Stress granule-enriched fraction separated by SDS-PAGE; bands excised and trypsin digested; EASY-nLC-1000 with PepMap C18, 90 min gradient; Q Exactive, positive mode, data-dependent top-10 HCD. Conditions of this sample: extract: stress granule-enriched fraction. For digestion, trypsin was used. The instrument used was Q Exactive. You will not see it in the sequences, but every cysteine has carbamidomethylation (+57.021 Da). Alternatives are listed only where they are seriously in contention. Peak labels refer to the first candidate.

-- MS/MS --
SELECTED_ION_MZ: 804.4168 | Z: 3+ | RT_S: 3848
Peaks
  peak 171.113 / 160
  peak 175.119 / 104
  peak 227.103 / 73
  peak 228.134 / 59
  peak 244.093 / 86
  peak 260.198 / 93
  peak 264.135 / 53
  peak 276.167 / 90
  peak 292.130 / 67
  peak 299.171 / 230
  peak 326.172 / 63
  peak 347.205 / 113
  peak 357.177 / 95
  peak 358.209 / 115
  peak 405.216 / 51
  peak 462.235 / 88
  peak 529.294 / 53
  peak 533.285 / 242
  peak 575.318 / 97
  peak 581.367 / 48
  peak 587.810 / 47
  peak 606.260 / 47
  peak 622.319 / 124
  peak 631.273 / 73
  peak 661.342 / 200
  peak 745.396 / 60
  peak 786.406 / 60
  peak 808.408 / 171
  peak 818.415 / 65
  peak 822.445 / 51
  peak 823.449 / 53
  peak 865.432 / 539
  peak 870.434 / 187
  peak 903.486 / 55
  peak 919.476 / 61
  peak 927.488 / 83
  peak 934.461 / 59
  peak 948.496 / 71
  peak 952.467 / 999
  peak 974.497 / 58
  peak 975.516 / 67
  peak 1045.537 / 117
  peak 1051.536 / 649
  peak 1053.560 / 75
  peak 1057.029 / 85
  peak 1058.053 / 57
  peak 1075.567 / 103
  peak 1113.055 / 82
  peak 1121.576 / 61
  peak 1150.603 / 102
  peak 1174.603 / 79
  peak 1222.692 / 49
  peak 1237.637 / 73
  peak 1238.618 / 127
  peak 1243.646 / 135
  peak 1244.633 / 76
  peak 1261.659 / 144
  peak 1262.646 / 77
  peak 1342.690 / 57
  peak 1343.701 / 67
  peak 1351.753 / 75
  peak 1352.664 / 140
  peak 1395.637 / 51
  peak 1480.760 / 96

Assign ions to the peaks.
b2 (171.113), y1 (175.119), internal-VQ (228.134), internal-NE (244.093), internal-QY-CO (264.135), y2 (276.167), internal-QY (292.130), b3 (299.171), y3 (347.205), internal-LNE (357.177), internal-QYL (405.216), b4 (462.235), y4 (533.285), b5 (575.318), b10(2+) (587.810), b11-H2O(2+) (622.319), y5 (661.342), y6 (808.408), b7 (818.415), y7 (865.432), y8-H2O (934.461), y8 (952.467), y17(2+) (975.516), y9 (1051.536), y10 (1150.603), b10 (1174.603), y11 (1237.637), b11-H2O (1243.646), b11-NH3 (1244.633), b11 (1261.659), b12-H2O (1342.690), b12-NH3 (1343.701), y12 (1352.664), y13 (1480.760)

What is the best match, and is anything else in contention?
AVQYLNEIKDSVVSGFQWATR
Posterior probability: 0.99